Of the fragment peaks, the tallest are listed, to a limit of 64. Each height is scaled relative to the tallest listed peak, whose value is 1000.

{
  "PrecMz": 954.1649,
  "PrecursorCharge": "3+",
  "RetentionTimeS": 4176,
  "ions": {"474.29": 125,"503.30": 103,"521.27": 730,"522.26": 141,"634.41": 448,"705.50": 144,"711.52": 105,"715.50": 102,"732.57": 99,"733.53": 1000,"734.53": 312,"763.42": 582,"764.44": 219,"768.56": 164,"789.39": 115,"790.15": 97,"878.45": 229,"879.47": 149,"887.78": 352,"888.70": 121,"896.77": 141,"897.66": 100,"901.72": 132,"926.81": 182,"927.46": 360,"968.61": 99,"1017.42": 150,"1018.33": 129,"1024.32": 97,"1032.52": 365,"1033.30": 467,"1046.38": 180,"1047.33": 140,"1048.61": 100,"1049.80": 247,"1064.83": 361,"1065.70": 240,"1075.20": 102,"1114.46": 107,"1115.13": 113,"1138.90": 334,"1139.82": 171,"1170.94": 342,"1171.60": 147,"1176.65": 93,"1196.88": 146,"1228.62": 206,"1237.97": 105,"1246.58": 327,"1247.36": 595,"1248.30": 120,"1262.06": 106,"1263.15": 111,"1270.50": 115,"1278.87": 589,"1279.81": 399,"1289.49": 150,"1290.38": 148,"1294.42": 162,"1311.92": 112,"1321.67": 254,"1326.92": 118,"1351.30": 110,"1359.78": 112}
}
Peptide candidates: {"[+304.2054]-TDLVPAFQNLM[+15.9949]K[+304.2054]DC[+57.0215]EAEVR": "99%"}
Molecular formula: C109[13C]14H202N32[15N]2O39S2
Intensity explained: 41%
Bonds covered: 10 of 18
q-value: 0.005
Protein match: Protein phosphatase 2 scaffold subunit A alpha (Ppp2r1a, A0ABK0M661)
Position in protein: 281-299
Neutral mass: 2859.473 Da
Fragment matches: y4 = 474.29 | y6 = 763.42 | y7 = 878.45 | y15(2+) = 1064.83 | y16(2+) = 1114.46 | y17(2+) = 1170.94 | b2 = 521.27 | b3 = 634.41 | b4 = 733.53 | b6 = 901.72 | b7 = 1048.61 | b8 = 1176.65 | b13(2+) = 1049.80 | b17(2+) = 1294.42 | b2-H2O = 503.30 | b4-H2O = 715.50 | a4 = 705.50 | b2 isotope = 522.26 | b4 isotope = 734.53 | y6 isotope = 764.44 | y7 isotope = 879.47

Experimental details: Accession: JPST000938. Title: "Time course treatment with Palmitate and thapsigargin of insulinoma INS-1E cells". Organism: Rattus rattus. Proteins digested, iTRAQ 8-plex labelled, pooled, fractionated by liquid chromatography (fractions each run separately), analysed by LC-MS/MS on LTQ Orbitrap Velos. Recorded for this sample: material: INS-1E insulinoma cells; strain: INS-1E. Enzyme: trypsin. Recorded with CID fragmentation (instrument: LTQ Orbitrap Velos). Expect fragment mass errors of up to 0.5 m/z.